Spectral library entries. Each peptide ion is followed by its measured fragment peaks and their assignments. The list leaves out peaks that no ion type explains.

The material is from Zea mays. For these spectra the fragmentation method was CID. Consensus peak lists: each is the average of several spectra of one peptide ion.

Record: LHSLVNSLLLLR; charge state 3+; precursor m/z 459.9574
251.14 7 b2
271.17 5 y2-NH3
288.20 7 y2
320.16 9 b3-H2O
338.18 15 b3
401.28 42 y3
423.27 3 a4
433.25 10 b4-H2O
451.26 20 b4
514.36 100 y4
522.33 5 a5
550.32 26 b5
627.45 22 y5
664.37 17 b6
714.48 16 y6
723.40 5 a7
733.39 18 b7-H2O
734.38 10 b7-H2O+i
751.40 24 b7
828.52 5 y7
846.47 7 b8-H2O
847.45 5 b8-NH3
864.48 5 b8
Est. probability: 99%

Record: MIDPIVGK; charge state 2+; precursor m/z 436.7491
217.13 25 a2
303.20 31 y3
310.21 6 int. PIV
416.28 3 y4
425.23 12 int. DPIV
513.33 91 y5
610.35 8 y6-H2O
611.33 6 y6-NH3
628.36 100 y6
741.44 46 y7
Est. probability: 99%

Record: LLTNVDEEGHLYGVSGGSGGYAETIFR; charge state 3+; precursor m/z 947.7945
328.21 47 b3
442.26 55 b4
513.33 52 a5
541.33 60 b5
651.30 61 y13^2
665.35 71 y5
721.35 62 b13^2
736.39 100 y6
762.38 43 b14-NH3^2
833.90 48 b16-H2O^2
956.48 68 y8
971.95 33 b20^2
1013.49 79 y9
1093.50 33 y21^2
1100.53 37 y10
1151.01 100 y22^2
1157.54 32 y11
1200.55 60 y23^2
1214.58 35 y12
1257.56 67 y24^2
1301.60 52 y13
1308.09 95 y25^2
Est. probability: 99%

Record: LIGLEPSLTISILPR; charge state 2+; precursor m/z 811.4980
272.16 5 y2
284.19 19 b3
300.15 7 int. GLE
369.28 18 a4
385.25 12 y3
397.27 12 b4
413.23 24 int. IGLE
498.32 21 y4
526.31 43 b5
548.83 19 y10^2
585.36 19 y5
613.35 6 y11^2
698.40 4 y13^2
698.44 12 y6
754.94 6 y14^2
799.49 24 y7
802.48 6 p-H2O^2
823.48 6 b8
912.58 5 y8
924.53 6 b9
999.61 9 y9
1096.66 100 y10
1225.70 21 y11
1395.81 9 y13
Est. probability: 99%

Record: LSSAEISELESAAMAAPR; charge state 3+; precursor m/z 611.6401
414.24 57 y4
545.28 100 y5
573.32 13 a6
601.31 31 b6
616.31 67 y6
687.35 45 y7
688.34 45 b7
774.38 57 y8
817.38 27 b8
903.42 38 y9
Est. probability: 99%

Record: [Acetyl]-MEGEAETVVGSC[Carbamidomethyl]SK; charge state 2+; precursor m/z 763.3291
303.10 10 b2
387.14 8 int. EGEA
394.17 13 y3
481.20 13 y4
489.15 41 b4
538.22 55 y5
560.19 22 b5
637.29 100 y6
689.23 16 b6
736.35 56 y7
772.27 21 b7-H2O
790.28 7 b7
837.40 62 y8
871.33 42 b8-H2O
966.44 45 y9
1037.48 44 y10
1166.51 16 y11
1205.53 6 y12-H2O
1223.54 13 y12
Est. probability: 99%